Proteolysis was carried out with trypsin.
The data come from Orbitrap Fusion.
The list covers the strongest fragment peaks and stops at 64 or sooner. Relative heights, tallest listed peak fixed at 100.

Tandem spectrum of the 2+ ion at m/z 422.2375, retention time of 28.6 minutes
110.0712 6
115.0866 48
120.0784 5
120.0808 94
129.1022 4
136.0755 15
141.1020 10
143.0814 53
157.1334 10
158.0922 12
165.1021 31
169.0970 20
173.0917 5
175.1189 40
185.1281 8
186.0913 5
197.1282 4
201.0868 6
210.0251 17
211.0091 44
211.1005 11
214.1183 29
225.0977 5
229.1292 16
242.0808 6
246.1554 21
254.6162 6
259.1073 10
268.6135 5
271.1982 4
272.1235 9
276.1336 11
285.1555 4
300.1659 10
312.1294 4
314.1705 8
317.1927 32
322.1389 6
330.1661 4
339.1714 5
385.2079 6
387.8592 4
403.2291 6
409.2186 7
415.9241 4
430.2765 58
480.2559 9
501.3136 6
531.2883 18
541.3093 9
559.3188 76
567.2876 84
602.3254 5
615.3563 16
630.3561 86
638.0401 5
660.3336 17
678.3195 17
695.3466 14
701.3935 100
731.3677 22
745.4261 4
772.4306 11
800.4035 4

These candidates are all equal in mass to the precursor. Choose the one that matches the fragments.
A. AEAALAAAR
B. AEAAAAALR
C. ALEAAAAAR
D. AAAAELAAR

Final answer: D, AAAAELAAR.

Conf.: firm
Assigned peaks: 115.09: a2; 143.08: b2; 157.13: int. LA-28; 158.09: y1-17; 173.09: int. AE-28; 175.12: y1; 185.13: int. LA; 201.09: int. AE; 214.12: b3; 229.13: y2-17; 246.16: y2; 272.12: int. AAE; 285.16: b4; 300.17: y3-17; 314.17: int. AEL; 317.19: y3; 385.21: int. AAEL; 430.28: y4; 541.31: y5-18; 559.32: y5; 630.36: y6; 701.39: y7; 772.43: y8